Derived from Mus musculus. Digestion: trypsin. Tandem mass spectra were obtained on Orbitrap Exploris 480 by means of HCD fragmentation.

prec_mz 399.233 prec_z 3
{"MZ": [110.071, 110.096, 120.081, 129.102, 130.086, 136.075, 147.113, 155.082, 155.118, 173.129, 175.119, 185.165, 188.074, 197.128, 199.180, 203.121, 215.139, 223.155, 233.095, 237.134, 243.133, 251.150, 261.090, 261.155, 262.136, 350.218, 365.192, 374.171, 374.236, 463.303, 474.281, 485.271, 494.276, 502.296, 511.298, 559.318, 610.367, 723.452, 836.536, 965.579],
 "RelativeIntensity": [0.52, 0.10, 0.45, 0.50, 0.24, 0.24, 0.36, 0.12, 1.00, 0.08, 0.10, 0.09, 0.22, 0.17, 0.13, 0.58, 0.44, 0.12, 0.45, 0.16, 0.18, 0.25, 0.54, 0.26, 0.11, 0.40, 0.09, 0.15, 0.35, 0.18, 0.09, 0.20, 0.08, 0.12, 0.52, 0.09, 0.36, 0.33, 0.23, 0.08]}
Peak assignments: 147.113 -> y1 +K; 261.155 -> y2 +N; 374.236 -> y3 +L; 511.298 -> y4 +H; 610.367 -> y5 +V; 723.452 -> y6 +L; 836.536 -> y7 +L; 965.579 -> y8 +E; 129.102 -> y1-18; 130.086 -> y1-17; 494.276 -> y4-17; 474.281 -> y8-18^2; 203.121 -> a2; 350.218 -> LVH internal; 365.192 -> HLN internal; 374.171 -> MEL internal; 463.303 -> LLVH internal; 110.071 -> imm. H
Peptide call: VMELLVHLNK
Conf.: near certain, 99%
Elemental formula: C54H94N14O14S; Calculated monoisotopic mass: 1194.6795 Da